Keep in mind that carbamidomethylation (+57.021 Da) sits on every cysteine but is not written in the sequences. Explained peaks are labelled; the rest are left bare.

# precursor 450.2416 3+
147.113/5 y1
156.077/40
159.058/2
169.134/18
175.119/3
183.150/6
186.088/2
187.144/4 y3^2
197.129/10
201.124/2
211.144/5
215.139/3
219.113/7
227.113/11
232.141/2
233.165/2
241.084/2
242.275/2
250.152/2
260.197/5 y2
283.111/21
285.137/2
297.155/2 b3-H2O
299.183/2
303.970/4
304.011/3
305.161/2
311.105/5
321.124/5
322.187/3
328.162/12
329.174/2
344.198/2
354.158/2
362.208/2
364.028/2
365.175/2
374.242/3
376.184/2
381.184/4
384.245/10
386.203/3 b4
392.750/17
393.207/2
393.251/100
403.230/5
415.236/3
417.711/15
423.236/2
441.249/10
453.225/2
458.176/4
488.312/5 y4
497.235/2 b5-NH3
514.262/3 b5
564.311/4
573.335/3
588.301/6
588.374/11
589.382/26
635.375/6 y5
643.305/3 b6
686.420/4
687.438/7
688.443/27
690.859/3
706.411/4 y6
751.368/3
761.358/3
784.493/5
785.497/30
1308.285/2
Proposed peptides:
  KGEAQEAFDILK | fairly confident, 90%
Mods: none; Chemical formula: C60H97N15O20; Precursor mass error: -0.3 ppm; Explained intensity: 8%; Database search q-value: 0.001

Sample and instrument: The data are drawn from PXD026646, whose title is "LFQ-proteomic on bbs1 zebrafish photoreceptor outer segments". Species: Danio rerio. Recorded for this sample: material: photoreceptor outer segments (retina); genotype: bbs1 knockout; time: adult, 5 months; extract: sucrose gradient enriched outer segments. Proteins were digested with trypsin. Acquisition: HCD on Q Exactive HF.